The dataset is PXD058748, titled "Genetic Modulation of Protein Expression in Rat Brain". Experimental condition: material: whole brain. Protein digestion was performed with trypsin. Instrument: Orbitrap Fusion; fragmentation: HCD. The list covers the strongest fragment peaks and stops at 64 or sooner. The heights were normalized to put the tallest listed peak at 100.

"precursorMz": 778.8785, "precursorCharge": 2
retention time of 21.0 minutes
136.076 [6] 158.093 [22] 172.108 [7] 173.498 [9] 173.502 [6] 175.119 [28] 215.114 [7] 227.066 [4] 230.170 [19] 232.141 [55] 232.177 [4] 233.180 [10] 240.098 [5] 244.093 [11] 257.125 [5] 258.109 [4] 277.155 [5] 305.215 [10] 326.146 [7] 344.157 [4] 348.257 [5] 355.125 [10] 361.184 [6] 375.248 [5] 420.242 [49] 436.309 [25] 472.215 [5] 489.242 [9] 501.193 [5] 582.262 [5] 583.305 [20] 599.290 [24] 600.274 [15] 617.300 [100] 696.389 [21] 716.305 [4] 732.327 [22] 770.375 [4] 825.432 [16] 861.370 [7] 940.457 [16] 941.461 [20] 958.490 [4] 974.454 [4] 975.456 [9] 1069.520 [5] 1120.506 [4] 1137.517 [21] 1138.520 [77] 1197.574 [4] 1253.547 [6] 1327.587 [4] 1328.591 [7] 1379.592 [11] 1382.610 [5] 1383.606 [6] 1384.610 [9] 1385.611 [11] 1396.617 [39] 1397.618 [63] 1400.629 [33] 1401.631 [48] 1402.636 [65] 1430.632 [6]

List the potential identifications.
[+304.2071]-DYLEDQQEGR, high

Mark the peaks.
136.08 is imm Y; 158.09 is y1-NH3; 175.12 is y1; 215.11 is y2-NH3; 232.14 is y2; 240.10 is int QE-H2O; 244.09 is int DQ; 257.13 is int QQ; 258.11 is int QE; 277.16 is int YL; 305.22 is cleaved tag; 344.16 is y3-NH3; 361.18 is y3; 420.24 is b1; 472.22 is y4-NH3; 489.24 is y4; 501.19 is int EDQQ; 583.31 is b2; 599.29 is y5-H2O; 600.27 is y5-NH3; 617.30 is y5; 696.39 is b3; 732.33 is y6; 825.43 is b4; 861.37 is y7; 940.46 is b5; 974.45 is y8; 1137.52 is y9

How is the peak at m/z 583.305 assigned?
m/z 583.305 is b2: the first 2 residues (DY), charge 1+.